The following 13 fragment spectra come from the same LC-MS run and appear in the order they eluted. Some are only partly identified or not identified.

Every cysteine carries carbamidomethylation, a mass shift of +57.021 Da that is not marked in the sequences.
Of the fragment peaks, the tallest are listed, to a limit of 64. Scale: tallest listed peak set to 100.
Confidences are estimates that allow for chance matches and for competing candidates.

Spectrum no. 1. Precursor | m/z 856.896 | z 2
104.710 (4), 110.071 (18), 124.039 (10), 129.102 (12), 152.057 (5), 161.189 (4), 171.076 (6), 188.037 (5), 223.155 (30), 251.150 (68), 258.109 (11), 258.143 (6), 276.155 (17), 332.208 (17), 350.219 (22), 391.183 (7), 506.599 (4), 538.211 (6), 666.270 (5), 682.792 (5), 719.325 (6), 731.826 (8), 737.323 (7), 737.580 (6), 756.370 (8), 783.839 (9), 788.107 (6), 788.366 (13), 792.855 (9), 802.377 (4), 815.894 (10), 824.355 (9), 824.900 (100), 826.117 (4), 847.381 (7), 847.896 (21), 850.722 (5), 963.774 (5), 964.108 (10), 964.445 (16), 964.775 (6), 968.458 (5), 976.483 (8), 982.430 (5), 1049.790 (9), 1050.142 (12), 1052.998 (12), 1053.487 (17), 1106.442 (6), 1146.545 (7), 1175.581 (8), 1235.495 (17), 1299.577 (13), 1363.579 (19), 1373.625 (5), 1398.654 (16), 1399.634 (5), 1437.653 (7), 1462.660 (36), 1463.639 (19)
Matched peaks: parent-CH4SO^2+ = 824.900, b_2 = 251.150, y_13 = 1462.660, a_2 = 223.155, b_3 = 350.219, parent-H2O^2+ = 847.896, y_12 = 1363.579, immonium H = 110.071, b_3-H2O = 332.208, y_11 = 1235.495, y_2 = 276.155, y_13-CH4SO = 1398.654, y_14^2+ = 788.366, y_12-CH4SO = 1299.577, y_1-H2O = 129.102, b_14^2+ = 783.839, b_9 = 976.483, y_14-CH4SO^2+ = 756.370, y_13^2+ = 731.826, b_11 = 1175.581, y_6 = 737.323, b_13 = 1437.653, y_3 = 391.183, y_10 = 1106.442, y_2-H2O = 258.143, y_4 = 538.211, b_13^2+ = 719.325, y_5 = 666.270
Likeliest peptide: HLVKED[-18.0106]GSQAQM[+15.9949]DEK
Posterior probability: 0.50
Other candidates: HLVKEDGS[-18.0106]QAQM[+15.9949]DEK, 0.35
Localization is not certain.

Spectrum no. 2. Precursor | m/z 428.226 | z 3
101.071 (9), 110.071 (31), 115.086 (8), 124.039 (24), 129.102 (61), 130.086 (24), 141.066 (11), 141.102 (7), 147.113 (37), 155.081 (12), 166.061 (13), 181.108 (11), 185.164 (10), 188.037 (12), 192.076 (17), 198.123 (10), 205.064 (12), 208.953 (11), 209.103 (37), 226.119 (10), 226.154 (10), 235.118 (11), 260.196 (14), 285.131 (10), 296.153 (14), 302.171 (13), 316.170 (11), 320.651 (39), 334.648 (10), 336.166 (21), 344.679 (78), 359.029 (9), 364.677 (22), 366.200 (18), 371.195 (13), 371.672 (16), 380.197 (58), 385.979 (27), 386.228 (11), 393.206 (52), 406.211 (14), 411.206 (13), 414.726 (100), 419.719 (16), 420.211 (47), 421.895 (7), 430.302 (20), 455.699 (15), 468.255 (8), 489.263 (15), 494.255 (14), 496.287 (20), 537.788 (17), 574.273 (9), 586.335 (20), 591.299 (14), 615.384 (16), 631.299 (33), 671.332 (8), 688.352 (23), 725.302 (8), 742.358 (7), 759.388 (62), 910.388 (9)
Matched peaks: y_1-H2O = 129.102, y_1 = 147.113, b_2 = 209.103, immonium H = 110.071, y_1-NH3 = 130.086, y_4 = 430.302, y_11^2+ = 537.788, y_6 = 615.384, y_10^2+ = 489.263, b_10^2+ = 455.699, y_2 = 260.196, a_2 = 181.108, b_7^2+ = 334.648, b_10 = 910.388, immonium Q = 101.071, b_8 = 725.302
Likeliest peptide: AHPHD[-18.0106]GAGQGLIK
Posterior probability: 0.85
Other candidates: nothing close
Molecular formula: C56H87N19O16
Residues whose order the peaks leave open: A1-H2, H4-A7

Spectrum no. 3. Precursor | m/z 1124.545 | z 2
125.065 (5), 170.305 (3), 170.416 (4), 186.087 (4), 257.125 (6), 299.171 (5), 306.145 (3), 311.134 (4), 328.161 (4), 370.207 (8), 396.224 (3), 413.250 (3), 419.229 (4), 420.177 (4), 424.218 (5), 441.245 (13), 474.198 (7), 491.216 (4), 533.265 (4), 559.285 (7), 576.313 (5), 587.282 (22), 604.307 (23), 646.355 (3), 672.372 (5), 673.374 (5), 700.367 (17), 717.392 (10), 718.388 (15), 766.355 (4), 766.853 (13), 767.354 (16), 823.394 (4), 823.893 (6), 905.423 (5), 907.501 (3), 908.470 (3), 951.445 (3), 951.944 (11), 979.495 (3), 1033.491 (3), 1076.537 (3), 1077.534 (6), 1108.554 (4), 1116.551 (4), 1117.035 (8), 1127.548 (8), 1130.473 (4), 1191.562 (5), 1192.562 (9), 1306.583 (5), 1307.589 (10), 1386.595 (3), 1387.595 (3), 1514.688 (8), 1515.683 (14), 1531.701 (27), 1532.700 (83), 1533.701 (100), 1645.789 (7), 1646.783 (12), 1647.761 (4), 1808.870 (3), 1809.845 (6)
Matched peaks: y_13 = 1531.701, b_6 = 604.307, b_6-NH3 = 587.282, b_7-NH3 = 700.367, b_5 = 441.245, b_7 = 717.392, b_4 = 370.207, int ANA = 257.125, b_3 = 299.171, a_6 = 576.313, y_11 = 1306.583, b_5-NH3 = 424.218, y_10 = 1191.562, int ANAA = 328.161, y_13^2+ = 766.355, int AAYI = 419.229, y_9 = 1076.537, int AAY = 306.145, a_5 = 413.250
Likeliest peptide: LANAAYIPQN[+0.9840]DNTNKTDQQK
Posterior probability: 0.45
Other candidates: nothing close

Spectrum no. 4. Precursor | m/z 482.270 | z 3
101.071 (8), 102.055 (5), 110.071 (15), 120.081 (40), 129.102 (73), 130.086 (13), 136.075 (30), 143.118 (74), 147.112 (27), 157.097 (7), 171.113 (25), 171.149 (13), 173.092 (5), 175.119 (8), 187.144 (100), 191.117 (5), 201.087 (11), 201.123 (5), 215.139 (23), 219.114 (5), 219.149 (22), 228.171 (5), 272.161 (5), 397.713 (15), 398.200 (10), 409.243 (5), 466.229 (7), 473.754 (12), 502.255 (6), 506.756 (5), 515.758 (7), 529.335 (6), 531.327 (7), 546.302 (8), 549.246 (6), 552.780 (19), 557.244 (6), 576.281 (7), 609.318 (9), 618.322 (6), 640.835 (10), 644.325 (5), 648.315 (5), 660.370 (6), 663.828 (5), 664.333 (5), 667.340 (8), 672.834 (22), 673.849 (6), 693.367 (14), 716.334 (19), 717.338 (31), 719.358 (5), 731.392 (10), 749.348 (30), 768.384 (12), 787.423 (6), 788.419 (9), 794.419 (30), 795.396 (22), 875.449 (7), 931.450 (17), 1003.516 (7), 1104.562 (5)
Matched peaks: y_9^2+ = 552.780, y_10^2+ = 609.318, y_1 = 175.119, y_8 = 1003.516, y_4 = 531.327, y_8^2+ = 502.255, y_5 = 660.370, b_2 = 228.171, immonium E = 102.055, y_9 = 1104.562
Likeliest peptide: VKITN[+0.9840]DIELKDR
Posterior probability: 0.70
Other candidates: nothing close

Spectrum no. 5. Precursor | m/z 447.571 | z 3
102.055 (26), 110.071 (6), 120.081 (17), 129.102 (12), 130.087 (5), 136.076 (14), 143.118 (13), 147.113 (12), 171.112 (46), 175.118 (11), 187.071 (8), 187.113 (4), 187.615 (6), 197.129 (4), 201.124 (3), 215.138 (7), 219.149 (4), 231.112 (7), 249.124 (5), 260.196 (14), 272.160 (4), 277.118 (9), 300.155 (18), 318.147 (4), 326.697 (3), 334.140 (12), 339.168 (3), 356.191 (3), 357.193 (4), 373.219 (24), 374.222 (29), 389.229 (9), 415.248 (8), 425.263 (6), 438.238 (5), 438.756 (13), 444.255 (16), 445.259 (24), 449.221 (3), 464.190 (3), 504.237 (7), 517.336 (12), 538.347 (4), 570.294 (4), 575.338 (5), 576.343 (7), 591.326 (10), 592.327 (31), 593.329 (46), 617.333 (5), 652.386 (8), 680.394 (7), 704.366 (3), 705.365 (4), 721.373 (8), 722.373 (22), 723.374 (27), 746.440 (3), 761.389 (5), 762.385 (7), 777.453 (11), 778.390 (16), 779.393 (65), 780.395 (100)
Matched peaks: y_2 = 260.196, immonium Y = 136.076, y_8^2+ = 438.756, y_1-H2O = 129.102, y_5 = 517.336, y_1 = 147.113, y_7 = 777.453, y_7^2+ = 389.229, y_6 = 680.394, immonium H = 110.071, y_1-NH3 = 130.087, b_4 = 464.190
Likeliest peptide: NPDHVPYGTVIK as its M+1 isotope
Posterior probability: 0.85
Other candidates: nothing close
Molecular formula: C61H94N16O18
Residues whose order the peaks leave open: N1-H4, G8-V10

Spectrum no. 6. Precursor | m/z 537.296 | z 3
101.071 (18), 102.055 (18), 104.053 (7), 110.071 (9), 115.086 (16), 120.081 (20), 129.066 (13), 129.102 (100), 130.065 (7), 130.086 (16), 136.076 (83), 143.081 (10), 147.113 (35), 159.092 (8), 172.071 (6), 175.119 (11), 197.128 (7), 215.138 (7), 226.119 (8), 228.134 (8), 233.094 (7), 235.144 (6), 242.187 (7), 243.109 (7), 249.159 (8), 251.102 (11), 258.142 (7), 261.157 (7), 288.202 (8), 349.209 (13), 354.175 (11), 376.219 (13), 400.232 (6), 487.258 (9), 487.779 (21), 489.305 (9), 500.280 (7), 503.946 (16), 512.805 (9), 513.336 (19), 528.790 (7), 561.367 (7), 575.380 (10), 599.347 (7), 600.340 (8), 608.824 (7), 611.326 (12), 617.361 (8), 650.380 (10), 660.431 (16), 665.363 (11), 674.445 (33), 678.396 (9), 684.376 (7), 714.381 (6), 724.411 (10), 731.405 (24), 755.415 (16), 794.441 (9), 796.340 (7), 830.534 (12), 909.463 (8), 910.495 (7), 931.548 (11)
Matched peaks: y_1-H2O = 129.102, immonium Y = 136.076, y_1 = 147.113, y_6 = 731.405, immonium Q = 101.071, y_1-NH3 = 130.086, y_3 = 376.219, b_5 = 665.363, y_4 = 489.305, y_5-NH3 = 600.340, y_5 = 617.361, y_5-H2O = 599.347, b_2 = 242.187, y_2-NH3 = 258.142, b_10-NH3^2+ = 608.824, y_6-NH3 = 714.381
Likeliest peptide: IKYPYNVNQLTQK as its M+1 isotope
Posterior probability: 0.98
Other candidates: nothing close
Molecular formula: C74H117N19O21
Residues whose order the peaks leave open: I1-K2, Y3-Y5, N6-V7, T11-Q12

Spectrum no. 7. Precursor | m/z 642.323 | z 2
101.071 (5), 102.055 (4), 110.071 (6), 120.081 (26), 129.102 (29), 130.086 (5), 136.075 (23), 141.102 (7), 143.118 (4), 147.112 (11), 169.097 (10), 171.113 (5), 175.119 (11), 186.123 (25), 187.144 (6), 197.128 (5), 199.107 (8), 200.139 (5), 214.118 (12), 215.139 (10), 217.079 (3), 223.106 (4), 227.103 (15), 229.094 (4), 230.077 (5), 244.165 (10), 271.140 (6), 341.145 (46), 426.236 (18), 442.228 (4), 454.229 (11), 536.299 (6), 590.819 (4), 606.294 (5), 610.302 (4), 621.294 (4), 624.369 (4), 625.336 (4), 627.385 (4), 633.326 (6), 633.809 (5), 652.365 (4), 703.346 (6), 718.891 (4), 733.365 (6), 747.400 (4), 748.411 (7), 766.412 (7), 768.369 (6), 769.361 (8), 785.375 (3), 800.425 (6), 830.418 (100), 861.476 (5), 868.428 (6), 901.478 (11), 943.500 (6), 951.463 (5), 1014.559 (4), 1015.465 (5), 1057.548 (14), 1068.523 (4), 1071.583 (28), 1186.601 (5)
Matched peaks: y_7 = 830.418, b_3 = 341.145, a_4 = 426.236, b_2 = 227.103, y_9 = 1057.548, b_4 = 454.229, y_1 = 175.119, a_2 = 199.107, y_8 = 943.500, y_6 = 733.365, parent-NH3^2+ = 633.809, immonium E = 102.055
Likeliest peptide: PENIPGEIVCR
Posterior probability: 0.99
Other candidates: nothing close
Molecular formula: C54H90N16O18S
Termini: one end was not made by the enzyme
Residues whose order the peaks leave open: P1-E2, G6-C10

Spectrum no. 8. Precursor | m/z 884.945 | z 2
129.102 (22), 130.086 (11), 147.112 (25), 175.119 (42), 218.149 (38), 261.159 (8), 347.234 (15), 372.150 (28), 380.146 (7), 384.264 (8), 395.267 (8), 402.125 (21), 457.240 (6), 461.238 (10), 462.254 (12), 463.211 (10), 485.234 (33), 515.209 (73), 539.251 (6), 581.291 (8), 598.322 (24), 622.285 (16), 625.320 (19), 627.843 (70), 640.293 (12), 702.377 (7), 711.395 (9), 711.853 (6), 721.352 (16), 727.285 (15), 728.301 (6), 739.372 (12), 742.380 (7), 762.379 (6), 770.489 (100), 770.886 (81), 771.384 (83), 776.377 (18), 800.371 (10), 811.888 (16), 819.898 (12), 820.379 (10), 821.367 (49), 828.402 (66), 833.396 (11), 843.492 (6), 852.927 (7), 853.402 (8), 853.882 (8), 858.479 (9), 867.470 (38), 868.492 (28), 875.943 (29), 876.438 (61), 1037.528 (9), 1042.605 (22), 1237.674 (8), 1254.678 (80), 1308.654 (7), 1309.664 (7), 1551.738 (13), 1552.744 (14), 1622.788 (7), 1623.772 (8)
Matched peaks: y_15^2+ iso1 = 771.384, y_15^2+ = 770.886, y_12 = 1254.678, b_5 = 515.209, y_12^2+ = 627.843, y_16^2+ = 828.402, parent-NH3^2+ = 876.438, y_2 = 218.149, parent-H2O^2+ = 875.943, y_1 = 147.112, y_1-H2O = 129.102, y_10 = 1042.605, int N[+0.9840]GND = 402.125, b_15^2+ = 776.377, b_16^2+ = 811.888, b_7 = 727.285, b_15 iso1 = 1552.744, b_15 = 1551.738, y_1-NH3 = 130.086, y_4 = 461.238, y_8 = 858.479, b_13 iso1 = 1309.664, y_14^2+ = 742.380, b_13 = 1308.654, y_7 = 702.377, b_16 = 1622.788, b_14^2+ = 711.853, y_15-NH3^2+ = 762.379
Likeliest peptide: IN[+0.9840]GNDPDAIRGALNEAK
Posterior probability: 0.98
Other candidates: nothing close
Molecular formula: C73H121N23O28
Residues whose order the peaks leave open: N4-D5, P6-D7, A8-I9, G11-L13

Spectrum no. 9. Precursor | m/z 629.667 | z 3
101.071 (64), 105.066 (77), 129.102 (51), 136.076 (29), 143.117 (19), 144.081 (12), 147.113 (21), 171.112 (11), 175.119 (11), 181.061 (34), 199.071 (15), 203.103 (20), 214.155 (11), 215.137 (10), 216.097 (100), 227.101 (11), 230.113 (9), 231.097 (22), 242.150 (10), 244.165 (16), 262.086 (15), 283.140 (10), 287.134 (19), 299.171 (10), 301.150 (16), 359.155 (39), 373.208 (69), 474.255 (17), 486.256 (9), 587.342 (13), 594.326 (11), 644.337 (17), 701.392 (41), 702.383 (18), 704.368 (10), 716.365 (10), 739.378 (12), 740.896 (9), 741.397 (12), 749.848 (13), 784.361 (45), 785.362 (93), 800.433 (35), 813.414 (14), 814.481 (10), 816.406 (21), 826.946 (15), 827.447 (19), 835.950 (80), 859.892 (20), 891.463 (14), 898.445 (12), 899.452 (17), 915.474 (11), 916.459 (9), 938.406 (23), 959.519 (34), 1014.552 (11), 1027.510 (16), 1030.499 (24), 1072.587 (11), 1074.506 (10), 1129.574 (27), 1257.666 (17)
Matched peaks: b_2 = 216.097, y_15^2+ = 835.950, y_3 = 373.208, immonium Q = 101.071, y_1-H2O = 129.102, y_14^2+ = 800.433, y_10 = 1129.574, y_9 = 1030.499, y_1 = 147.113, y_7 = 816.406, b_3 = 287.134, y_15-H2O^2+ iso1 = 827.447, y_4 = 474.255, y_8-NH3 iso1 = 899.452, y_11 = 1257.666, int QAT = 301.150, b_2-NH3 = 199.071, y_15-H2O^2+ = 826.946, y_16-NH3^2+ = 891.463, y_5 = 587.342, y_13-NH3^2+ = 741.397, y_8-NH3 = 898.445, y_8 = 915.474, int QAT-H2O = 283.140, b_9^2+ = 486.256, y_13-H2O^2+ = 740.896
Likeliest peptide: SQATQIKVDVNDLTPEK as its M+1 isotope
Posterior probability: 0.99
Other candidates: nothing close
Molecular formula: C80H136N22O30
Residues whose order the peaks leave open: S1-Q2, T4-I6, N11-D12, P15-E16

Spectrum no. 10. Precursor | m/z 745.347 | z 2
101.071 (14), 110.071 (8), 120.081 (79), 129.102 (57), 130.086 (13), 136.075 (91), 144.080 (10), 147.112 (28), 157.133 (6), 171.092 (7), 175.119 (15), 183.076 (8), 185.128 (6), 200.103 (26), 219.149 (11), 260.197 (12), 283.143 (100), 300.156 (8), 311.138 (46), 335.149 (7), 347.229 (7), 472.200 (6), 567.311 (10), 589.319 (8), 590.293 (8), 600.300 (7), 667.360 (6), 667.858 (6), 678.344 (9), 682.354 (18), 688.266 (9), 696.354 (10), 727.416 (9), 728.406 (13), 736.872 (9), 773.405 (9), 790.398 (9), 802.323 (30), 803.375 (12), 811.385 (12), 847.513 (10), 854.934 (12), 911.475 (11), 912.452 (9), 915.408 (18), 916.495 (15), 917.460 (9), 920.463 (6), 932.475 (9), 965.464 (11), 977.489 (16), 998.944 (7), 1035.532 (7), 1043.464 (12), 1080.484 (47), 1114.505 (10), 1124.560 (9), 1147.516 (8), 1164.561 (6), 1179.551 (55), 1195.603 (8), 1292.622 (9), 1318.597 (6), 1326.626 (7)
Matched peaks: a_2 = 283.143, immonium Y = 136.075, immonium F = 120.081, y_1-H2O = 129.102, y_11 = 1179.551, y_10 = 1080.484, b_2 = 311.138, y_1 = 147.112, y_1-NH3 = 130.086, y_7 = 811.385, y_9 = 965.464, y_6 = 696.354, y_5 = 567.311, y_6-H2O = 678.344, y_12 = 1326.626, y_3 = 347.229
Likeliest peptide: YFVDAT[-18.0106]DEGYTVK
Posterior probability: 0.70
Other candidates: YFVD[-18.0106]ATDEGYTVK, 0.15
Localization is not certain.

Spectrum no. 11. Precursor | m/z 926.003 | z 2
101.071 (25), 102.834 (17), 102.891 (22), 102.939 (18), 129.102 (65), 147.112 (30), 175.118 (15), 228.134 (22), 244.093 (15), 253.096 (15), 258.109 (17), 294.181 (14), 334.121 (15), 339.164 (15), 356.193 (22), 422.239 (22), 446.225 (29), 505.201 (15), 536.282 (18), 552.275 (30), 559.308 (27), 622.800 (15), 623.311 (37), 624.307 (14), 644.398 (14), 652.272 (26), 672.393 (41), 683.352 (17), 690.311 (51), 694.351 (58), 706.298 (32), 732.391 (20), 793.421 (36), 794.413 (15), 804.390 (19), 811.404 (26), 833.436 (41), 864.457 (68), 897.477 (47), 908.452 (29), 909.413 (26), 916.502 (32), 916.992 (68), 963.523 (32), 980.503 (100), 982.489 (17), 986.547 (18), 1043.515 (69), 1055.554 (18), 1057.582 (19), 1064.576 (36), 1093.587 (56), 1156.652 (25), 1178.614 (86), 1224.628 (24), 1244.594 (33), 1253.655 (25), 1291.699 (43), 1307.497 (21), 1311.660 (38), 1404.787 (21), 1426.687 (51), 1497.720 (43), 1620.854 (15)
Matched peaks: y_12 = 1178.614, parent-NH3^2+ = 916.992, y_9 = 864.457, y_1-H2O = 129.102, y_7 = 694.351, y_13 = 1291.699, b_6 = 672.393, y_6 = 623.311, y_11 = 1064.576, y_8 = 793.421, y_10 = 963.523, parent-H2O^2+ = 916.502, y_1 = 147.112, y_5 = 552.275, b_4 = 446.225, b_5 = 559.308, b_11 = 1156.652, y_14 = 1404.787, b_10 = 1057.582, b_9 = 986.547, y_16 = 1620.854, a_6 = 644.398, y_2 = 294.181
Likeliest peptide: KTTDLINTVAVAAGSNFK as its M+1 isotope
Posterior probability: 0.99
Other candidates: nothing close
Molecular formula: C81H136N22O27
Residues whose order the peaks leave open: K1-T2, T3-D4, G14-N16

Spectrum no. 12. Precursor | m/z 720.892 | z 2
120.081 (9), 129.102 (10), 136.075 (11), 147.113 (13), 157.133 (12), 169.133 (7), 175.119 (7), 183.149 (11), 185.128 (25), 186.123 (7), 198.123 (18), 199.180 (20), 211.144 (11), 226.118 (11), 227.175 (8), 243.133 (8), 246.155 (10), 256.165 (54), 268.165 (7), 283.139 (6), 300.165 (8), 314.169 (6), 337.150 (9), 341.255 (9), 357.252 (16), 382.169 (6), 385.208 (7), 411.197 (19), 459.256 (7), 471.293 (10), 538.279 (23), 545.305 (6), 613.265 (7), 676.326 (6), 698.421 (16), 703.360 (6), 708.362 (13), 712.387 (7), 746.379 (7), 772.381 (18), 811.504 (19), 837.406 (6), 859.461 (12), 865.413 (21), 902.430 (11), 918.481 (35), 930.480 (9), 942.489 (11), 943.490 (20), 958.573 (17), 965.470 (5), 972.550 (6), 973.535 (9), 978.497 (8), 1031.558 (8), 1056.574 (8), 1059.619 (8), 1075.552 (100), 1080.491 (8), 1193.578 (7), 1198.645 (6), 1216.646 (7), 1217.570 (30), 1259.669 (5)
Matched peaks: y_7 = 811.504, y_8 = 958.573, y_6 = 698.421, y_3 = 357.252, y_1 = 147.113, y_1-H2O = 129.102, y_4 = 471.293, immonium F = 120.081, y_9 = 1059.619, parent-NH3^2+ = 712.387, b_6-NH3 = 613.265, b_4 = 382.169
Likeliest peptide: IN[-17.0265]GNTFININPIK
Posterior probability: 0.25
Other candidates: INGN[-17.0265]TFININPIK, 0.15
Localization is not certain.

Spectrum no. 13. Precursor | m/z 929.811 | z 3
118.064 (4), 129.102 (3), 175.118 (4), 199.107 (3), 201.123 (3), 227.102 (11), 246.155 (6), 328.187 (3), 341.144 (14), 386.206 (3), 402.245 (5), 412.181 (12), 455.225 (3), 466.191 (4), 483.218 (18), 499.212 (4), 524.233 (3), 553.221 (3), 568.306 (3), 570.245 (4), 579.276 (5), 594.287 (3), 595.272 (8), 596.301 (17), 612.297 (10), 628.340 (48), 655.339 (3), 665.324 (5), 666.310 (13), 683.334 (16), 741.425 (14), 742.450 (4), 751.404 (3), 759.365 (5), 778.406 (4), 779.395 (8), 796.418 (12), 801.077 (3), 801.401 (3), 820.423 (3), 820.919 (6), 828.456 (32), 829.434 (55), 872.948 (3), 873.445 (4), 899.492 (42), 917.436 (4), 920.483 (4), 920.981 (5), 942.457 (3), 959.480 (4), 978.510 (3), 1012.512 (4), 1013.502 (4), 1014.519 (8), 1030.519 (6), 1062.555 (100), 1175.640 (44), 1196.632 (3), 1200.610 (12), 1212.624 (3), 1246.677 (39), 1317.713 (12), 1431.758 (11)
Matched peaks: y_22^2+ = 1200.610, y_9-H2O = 1014.519, b_7 = 759.365, y_1 = 175.118, y_18^2+ = 978.510, y_14^2+ = 801.401, b_4 = 386.206
Likeliest peptide: LGNTPFEAGILADNRSPETNSAIEIR as its M+2 isotope
Posterior probability: 0.60
Other candidates: nothing close

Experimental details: The peptides result from digestion with trypsin. Fragmentation was carried out by HCD, with Orbitrap Exploris 480 as the instrument.